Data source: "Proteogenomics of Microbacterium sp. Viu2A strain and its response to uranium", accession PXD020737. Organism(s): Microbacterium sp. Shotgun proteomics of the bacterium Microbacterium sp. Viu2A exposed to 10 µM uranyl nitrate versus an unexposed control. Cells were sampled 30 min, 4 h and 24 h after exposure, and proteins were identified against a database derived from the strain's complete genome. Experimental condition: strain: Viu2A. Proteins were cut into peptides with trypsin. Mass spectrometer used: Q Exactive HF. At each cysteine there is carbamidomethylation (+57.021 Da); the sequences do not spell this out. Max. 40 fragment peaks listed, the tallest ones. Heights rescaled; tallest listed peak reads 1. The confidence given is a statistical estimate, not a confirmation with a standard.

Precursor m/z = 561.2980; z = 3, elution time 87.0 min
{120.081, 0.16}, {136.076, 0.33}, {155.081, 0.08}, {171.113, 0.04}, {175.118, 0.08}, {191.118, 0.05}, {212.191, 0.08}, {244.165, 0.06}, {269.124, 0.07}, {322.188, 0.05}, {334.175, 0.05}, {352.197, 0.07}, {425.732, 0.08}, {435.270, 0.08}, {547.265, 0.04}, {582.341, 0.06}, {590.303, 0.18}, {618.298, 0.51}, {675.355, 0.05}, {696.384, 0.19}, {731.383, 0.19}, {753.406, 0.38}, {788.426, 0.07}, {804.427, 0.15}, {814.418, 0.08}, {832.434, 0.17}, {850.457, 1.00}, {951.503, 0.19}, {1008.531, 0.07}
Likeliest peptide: AFRNEITPGNFIFR (very strong)
Precursor error: -0.9 ppm
Assignments: 120.081 [immonium F]; 155.081 [int PG]; 175.118 [y1]; 191.118 [a2]; 269.124 [int PGN]; 322.188 [y2]; 425.732 [y7^2]; 435.270 [y3]; 547.265 [int FRNE]; 582.341 [y4]; 590.303 [a5]; 618.298 [b5]; 696.384 [y5]; 731.383 [b6]; 753.406 [y6]; 814.418 [b7-H2O]; 832.434 [b7]; 850.457 [y7]; 951.503 [y8]